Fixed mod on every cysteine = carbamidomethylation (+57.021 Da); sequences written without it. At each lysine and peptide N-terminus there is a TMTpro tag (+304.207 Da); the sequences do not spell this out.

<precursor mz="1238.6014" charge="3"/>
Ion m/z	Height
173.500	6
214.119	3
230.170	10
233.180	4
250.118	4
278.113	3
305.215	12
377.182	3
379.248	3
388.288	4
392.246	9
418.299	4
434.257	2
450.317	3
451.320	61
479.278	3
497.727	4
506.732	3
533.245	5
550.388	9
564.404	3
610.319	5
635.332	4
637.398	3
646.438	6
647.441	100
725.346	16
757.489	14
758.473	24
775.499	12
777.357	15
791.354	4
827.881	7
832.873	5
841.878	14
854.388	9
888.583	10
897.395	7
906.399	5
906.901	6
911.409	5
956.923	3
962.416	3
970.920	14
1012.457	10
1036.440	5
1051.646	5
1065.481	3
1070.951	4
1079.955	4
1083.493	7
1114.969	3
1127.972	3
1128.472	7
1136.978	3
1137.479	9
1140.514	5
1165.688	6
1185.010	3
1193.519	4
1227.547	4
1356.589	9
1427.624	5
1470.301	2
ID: SSMDEGTAGSEAMATEEM(ox)SNLVNYIQPVK, 55%; or SSMDEGTAGSEAM(ox)ATEEMSNLVNYIQPVK, 45%
The peaks do not settle the modification site.
Protein match: 1-phosphatidylinositol 4,5-bisphosphate phosphodiesterase beta-1 (Plcb1, P10687)
Position in protein: 523-551
Taxon: Rattus norvegicus
Observed mass: 3712.782 Da
Assignments (top candidate): y1 at 451.320, y2 at 550.388, y3 at 647.441, y4 at 775.499, y5 at 888.583, y6 at 1051.646, y7 at 1165.688, b1 at 392.246, b2 at 479.278, b3 at 610.319, b4 at 725.346, b5 at 854.388, b6 at 911.409, b7 at 1012.457, b8 at 1083.493, b9 at 1140.514, b10 at 1227.547, b11 at 1356.589, b12 at 1427.624, y4-H2O at 757.489, y4-NH3 at 758.473, b8-H2O at 1065.481, int VN at 214.119, int NY-CO at 250.118, int NY at 278.113, int VNY at 377.182, tag ion at 305.215

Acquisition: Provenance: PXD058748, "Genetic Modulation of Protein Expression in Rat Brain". Species: Rattus norvegicus. Sample conditions: material: whole brain. The proteins had been digested by trypsin. Instrument used: Orbitrap Fusion. Fragmentation used: HCD.